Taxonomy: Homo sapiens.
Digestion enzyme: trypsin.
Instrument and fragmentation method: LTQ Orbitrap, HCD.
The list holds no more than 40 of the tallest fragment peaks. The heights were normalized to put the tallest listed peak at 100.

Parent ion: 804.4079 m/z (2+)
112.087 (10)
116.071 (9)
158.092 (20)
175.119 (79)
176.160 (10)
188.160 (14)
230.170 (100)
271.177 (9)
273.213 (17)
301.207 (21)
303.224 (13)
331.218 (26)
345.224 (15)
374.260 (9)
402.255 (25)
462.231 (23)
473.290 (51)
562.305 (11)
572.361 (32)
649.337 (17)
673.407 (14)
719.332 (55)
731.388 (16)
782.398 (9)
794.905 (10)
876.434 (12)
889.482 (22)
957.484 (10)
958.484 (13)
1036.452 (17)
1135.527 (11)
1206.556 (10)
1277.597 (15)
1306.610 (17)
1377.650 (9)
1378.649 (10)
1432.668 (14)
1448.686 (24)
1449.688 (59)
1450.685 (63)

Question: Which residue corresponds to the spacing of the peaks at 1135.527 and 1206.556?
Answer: They sit 71.029 apart, and that matches alanine (A) (residue mass 71.037).

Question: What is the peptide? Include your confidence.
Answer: (+229.16)-TAAVTTDQETGER
Match probability: 99%

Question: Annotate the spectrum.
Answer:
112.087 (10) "Imm-R-NH3"
116.071 (9) "unknown"
158.092 (20) "y1-NH3"
175.119 (79) "y1"
176.160 (10) "unknown"
188.160 (14) "unknown"
230.170 (100) "whole tag"
271.177 (9) "unknown"
273.213 (17) "unknown"
301.207 (21) "unknown"
303.224 (13) "a1"
331.218 (26) "b1"
345.224 (15) "unknown"
374.260 (9) "a2"
402.255 (25) "b2"
462.231 (23) "y4"
473.290 (51) "b3"
562.305 (11) "unknown"
572.361 (32) "b4"
649.337 (17) "unknown"
673.407 (14) "b5"
719.332 (55) "y6"
731.388 (16) "unknown"
782.398 (9) "unknown"
794.905 (10) "unknown"
876.434 (12) "unknown"
889.482 (22) "b7"
957.484 (10) "unknown"
958.484 (13) "unknown"
1036.452 (17) "y9"
1135.527 (11) "y10"
1206.556 (10) "y11"
1277.597 (15) "y12"
1306.610 (17) "unknown"
1377.650 (9) "unknown"
1378.649 (10) "unknown"
1432.668 (14) "unknown"
1448.686 (24) "unknown"
1449.688 (59) "unknown"
1450.685 (63) "unknown"

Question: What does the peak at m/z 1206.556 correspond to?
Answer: m/z 1206.556 is due to y11, that is, the last 11 residues (AVTTDQETGER), charge 1+.

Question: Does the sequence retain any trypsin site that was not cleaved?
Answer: No missed sites.

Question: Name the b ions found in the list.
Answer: b1, b2, b3, b4, b5 and b7.